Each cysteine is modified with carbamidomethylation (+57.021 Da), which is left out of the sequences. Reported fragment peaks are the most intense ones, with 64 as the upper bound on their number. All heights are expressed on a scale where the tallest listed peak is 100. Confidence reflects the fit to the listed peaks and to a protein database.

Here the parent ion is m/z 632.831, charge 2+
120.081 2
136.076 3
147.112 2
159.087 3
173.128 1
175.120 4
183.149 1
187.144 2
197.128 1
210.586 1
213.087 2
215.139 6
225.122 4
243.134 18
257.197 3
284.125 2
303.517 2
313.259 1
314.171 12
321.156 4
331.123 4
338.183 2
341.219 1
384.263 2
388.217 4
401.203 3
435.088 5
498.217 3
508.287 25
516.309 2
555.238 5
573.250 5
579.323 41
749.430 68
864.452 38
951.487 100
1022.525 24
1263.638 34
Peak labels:
Y immonium: 136.076
y1: 175.120
a2: 215.139
b2-H2O: 225.122
b2: 243.134
b3: 314.171
y2-NH3: 321.156
internal ASDG: 331.123
y2: 338.183
b4: 401.203
b5-H2O: 498.217
y4: 508.287
b6-H2O: 555.238
b6: 573.250
y5: 579.323
y7: 749.430
y8: 864.452
y9: 951.487
y10: 1022.525
Ranking: {"(fo)-TIASDGIAGLYR": "probable"}
Modified residues: formylation on the N-terminus
Formula: C55H89N15O19
Cleavages seen: 9 of 11

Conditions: Organism of origin: Chlamydomonas reinhardtii. Conditions of this sample: material: cells, membrane-enriched pellet; treatment: control (UV-B blocked); time: 16 h; medium: High Salt Medium. The digest was prepared with trypsin. MS instrument: Q Exactive HF.